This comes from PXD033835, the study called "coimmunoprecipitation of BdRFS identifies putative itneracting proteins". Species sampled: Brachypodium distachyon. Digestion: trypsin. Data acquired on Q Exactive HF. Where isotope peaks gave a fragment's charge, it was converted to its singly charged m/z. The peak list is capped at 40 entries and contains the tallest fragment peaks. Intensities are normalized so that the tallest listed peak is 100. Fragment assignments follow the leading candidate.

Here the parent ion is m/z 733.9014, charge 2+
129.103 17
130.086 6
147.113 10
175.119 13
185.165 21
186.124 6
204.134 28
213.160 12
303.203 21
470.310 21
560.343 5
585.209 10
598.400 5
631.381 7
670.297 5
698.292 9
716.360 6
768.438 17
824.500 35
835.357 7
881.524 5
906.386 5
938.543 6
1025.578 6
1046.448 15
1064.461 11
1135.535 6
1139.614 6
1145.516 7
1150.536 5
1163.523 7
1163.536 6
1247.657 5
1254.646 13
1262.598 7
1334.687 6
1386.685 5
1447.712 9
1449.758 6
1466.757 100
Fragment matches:
175.119 → y1 +R
470.310 → y4 +PVV
598.400 → y5 +K
824.500 → y7 +PE
938.543 → y8 +N
1025.578 → y9 +S
1139.614 → y10 +N
1254.646 → y11 +D
213.160 → b2 +VL
185.165 → a2
ID: VLDNSNPEKPVVR
Reliability: 0.99
PTMs: none; Elemental formula: C63H107N19O21; Precursor error: -0.4 ppm; Cleavages seen: 8 of 12; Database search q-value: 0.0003; Source protein: Alpha-1,4 glucan phosphorylase (LOC100827967, I1HTF8); Position in protein: 423-435; Residues the ladder does not order: V1-L2, P7-E8, P10-V12